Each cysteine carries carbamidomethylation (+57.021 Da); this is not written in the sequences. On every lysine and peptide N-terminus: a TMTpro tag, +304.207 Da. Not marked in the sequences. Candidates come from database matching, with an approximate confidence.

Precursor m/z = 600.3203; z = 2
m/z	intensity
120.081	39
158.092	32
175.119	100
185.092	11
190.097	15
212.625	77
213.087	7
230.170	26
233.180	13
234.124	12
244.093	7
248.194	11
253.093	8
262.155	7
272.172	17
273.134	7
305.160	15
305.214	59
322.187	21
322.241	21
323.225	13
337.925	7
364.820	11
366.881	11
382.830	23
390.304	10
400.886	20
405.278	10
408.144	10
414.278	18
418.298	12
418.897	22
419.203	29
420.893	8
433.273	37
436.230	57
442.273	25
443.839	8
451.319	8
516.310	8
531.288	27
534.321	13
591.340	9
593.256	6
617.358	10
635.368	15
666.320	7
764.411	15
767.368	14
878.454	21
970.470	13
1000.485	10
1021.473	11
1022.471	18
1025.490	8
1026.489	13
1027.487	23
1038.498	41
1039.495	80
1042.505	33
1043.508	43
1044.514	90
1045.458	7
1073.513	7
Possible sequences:
* QTTENFR, 0.99
Modified residues: only the fixed ones
Calculated mass: 1198.6267 Da
Precursor mass error: -0.5 ppm
Share of listed intensity explained: 36%
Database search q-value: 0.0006
Species: Rattus norvegicus
Observed mass: 1198.626 Da
What each peak is:
120.081	39	immonium F
158.092	32	y1-NH3
175.119	100	y1
185.092	11	n/a
190.097	15	n/a
212.625	77	n/a
213.087	7	n/a
230.170	26	n/a
233.180	13	n/a
234.124	12	n/a
244.093	7	n/a
248.194	11	n/a
253.093	8	n/a
262.155	7	n/a
272.172	17	n/a
273.134	7	n/a
305.160	15	y2-NH3
305.214	59	intact tag
322.187	21	y2
322.241	21	n/a
323.225	13	n/a
337.925	7	n/a
364.820	11	n/a
366.881	11	n/a
382.830	23	n/a
390.304	10	n/a
400.886	20	n/a
405.278	10	a1
408.144	10	n/a
414.278	18	n/a
418.298	12	n/a
418.897	22	n/a
419.203	29	y3-NH3
420.893	8	n/a
433.273	37	b1
436.230	57	y3
442.273	25	n/a
443.839	8	n/a
451.319	8	n/a
516.310	8	b2-H2O
531.288	27	n/a
534.321	13	b2
591.340	9	n/a
593.256	6	n/a
617.358	10	b3-H2O
635.368	15	b3
666.320	7	y5
764.411	15	b4
767.368	14	y6
878.454	21	b5
970.470	13	n/a
1000.485	10	n/a
1021.473	11	n/a
1022.471	18	n/a
1025.490	8	n/a
1026.489	13	n/a
1027.487	23	n/a
1038.498	41	n/a
1039.495	80	n/a
1042.505	33	n/a
1043.508	43	n/a
1044.514	90	n/a
1045.458	7	n/a
1073.513	7	n/a

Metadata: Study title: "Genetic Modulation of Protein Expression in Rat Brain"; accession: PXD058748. Species of origin: Rattus norvegicus. Digest: trypsin. Recorded with HCD fragmentation (instrument: Orbitrap Fusion).